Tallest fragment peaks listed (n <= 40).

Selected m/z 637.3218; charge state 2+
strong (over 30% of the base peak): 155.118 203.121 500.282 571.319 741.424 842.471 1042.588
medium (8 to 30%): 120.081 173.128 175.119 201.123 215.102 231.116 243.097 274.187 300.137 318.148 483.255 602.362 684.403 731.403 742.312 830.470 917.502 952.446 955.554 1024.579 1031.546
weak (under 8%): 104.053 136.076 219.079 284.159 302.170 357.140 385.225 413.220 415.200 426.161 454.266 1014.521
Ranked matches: {"[Delta:H(2)C(2)]-SENSVESLLNR": "likely"}
Peaks accounted for: 175.119 = y1, 215.102 = a2, 243.097 = b2, 357.140 = b3, 426.161 = b4-H2O, 602.362 = y5, 731.403 = y6, 830.470 = y7, 917.502 = y8, 1014.521 = y9-NH3, 1031.546 = y9

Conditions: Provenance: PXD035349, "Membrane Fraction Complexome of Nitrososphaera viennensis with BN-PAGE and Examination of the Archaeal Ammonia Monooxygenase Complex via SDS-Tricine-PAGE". Derived from Nitrososphaera viennensis EN76. Proteins were digested with trypsin. For these measurements the instrument was Q Exactive HF. Multiply charged fragments may be listed at their singly charged m/z, since the data were charge-deconvoluted.